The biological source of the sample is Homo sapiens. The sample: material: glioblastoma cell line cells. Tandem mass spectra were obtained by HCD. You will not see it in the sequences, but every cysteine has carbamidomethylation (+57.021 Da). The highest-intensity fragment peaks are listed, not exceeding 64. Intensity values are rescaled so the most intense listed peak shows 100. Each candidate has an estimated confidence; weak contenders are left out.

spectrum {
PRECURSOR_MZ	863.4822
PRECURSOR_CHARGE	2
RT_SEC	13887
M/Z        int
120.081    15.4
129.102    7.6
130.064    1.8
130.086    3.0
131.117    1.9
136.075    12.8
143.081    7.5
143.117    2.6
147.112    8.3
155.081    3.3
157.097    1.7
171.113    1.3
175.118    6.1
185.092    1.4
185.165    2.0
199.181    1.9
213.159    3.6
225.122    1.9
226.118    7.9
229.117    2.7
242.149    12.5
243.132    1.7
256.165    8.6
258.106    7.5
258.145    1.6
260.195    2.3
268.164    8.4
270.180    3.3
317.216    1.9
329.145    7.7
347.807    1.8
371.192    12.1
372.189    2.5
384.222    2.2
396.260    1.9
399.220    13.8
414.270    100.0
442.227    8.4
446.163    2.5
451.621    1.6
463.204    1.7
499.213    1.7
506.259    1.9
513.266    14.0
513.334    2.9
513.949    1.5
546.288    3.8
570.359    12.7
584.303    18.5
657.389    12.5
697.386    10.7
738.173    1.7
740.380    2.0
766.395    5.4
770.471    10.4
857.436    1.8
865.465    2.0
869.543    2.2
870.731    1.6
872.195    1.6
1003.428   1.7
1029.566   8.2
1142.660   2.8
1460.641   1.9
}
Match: [Carbamyl]-VLQEALCVISGVPGLK
Probability correct: 0.99
PTMs: carbamylation on the N-terminus
Calculated monoisotopic mass: 1724.9495 Da
Explained intensity: 74%
Bond coverage: 15 of 15
Source protein: Stalled ribosome sensor GCN1 (GCN1, Q92616)
Residues: 642-657
Organism: Homo sapiens
Residues the ladder does not order: none
Peak identities: y1-H2O at 129.10; y1-NH3 at 130.09; b1 at 143.08; internal GL-CO at 143.12; y1 at 147.11; internal PG at 155.08; internal GV at 157.10; internal GL at 171.11; internal VI-CO at 185.17; internal VI at 213.16; internal LQ at 242.15; b2 at 256.17; internal QE at 258.11; internal ISG at 258.15; y2 at 260.20; internal PGL at 268.16; y3 at 317.22; internal QEA at 329.15; internal LQE at 371.19; b3 at 384.22; y4-H2O at 396.26; y4 at 414.27; internal LQEA at 442.23; b4 at 513.27; y5 at 513.33; y6 at 570.36; b5 at 584.30; y7 at 657.39; b6 at 697.39; y8 at 770.47; y9 at 869.54; y10 at 1029.57; y11 at 1142.66